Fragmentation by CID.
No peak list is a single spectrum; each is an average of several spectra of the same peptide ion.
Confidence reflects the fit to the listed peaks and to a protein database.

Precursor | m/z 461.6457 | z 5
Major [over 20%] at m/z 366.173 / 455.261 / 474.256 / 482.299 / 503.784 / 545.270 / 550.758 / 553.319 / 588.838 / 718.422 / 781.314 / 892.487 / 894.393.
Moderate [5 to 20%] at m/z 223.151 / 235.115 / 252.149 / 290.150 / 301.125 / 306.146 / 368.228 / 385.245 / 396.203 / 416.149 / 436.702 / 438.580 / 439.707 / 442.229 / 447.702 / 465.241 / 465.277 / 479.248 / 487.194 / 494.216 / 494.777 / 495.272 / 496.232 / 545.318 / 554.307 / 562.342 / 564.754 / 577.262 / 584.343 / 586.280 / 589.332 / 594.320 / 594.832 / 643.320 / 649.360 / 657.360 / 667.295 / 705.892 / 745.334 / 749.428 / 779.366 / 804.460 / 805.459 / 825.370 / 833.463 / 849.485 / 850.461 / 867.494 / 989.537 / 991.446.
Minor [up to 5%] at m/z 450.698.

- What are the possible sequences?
  LDHIYHDPHAVPSSPRPPLR
Chance of being right: 99%

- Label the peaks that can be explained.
  y(9)^2 503.784 | y(11)^2 588.838 | b(3) 366.173 | b(7) 894.393 | y(4) 482.299 | y(10)^2 553.319 | y(6)-17 718.422 | y(8)^2 455.261 | y(8)-17 892.487 | int(PH) 235.115 | b(4) 479.248 | y(11)^2 13C 589.332 | b(7)^2 447.702 | y(13)^2 705.892 | y(9)-17^2 495.272 | b(8) 991.446 | y(7)-17 805.459 | y(9)-18^2 494.777 | b(9)^2 564.754 | y(4)-17 465.277 | y(12)^3 438.580 | y(7)-18 804.460 | int(PHA) 306.146 | b(8)^2 496.232 | y(12)^2 657.360 | y(9)-17 989.537 | y(6)^2 368.228 | int(YH) 301.125 | int(YHD) 416.149 | y(3) 385.245 | int(HDPH) 487.194 | b(6) 779.366

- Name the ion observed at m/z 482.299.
  The ion at m/z 482.299 is y(4), corresponding to the last 4 residues (PPLR), charge 1+.

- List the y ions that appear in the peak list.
  y3, y4, y6, y8, y9, y10, y11, y12 and y13.